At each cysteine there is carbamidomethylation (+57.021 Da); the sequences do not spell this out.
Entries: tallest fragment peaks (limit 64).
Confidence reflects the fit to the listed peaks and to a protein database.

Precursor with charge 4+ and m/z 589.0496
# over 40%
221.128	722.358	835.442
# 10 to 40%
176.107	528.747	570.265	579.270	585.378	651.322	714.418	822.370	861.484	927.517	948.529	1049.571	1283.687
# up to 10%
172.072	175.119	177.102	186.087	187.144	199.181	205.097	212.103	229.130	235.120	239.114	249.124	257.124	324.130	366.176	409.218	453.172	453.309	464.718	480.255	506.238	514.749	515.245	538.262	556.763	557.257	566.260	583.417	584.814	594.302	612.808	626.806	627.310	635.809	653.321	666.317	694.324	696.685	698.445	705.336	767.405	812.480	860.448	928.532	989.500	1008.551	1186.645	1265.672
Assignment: AFGASAEADHLPHTLLAGNAFSR (very strong)
Mods: none | Formula: C104H157N31O32 | Monoisotopic mass: 2352.1611 Da | Intensity explained: 39% | Neutral mass: 2352.169 Da
Ions assigned: y1+ (175.119) | internal ADH (324.130) | internal DHL (366.176) | y3+ (409.218) | internal EADH (453.172) | y4+ (480.255) | y11-H2O++ (584.814) | y5+ (594.302) | y6+ (651.322) | b14-H2O++ (694.324) | y7-NH3+ (705.336) | y7+ (722.358) | y14++ (767.405) | y8+ (835.442) | y16++ (860.448) | y9+ (948.529) | y10+ (1049.571) | y11+ (1186.645) | y12-H2O+ (1265.672) | y12+ (1283.687)

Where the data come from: Protein cleavage by trypsin. The fragmentation method was HCD, and the measurements were made on Q Exactive HF.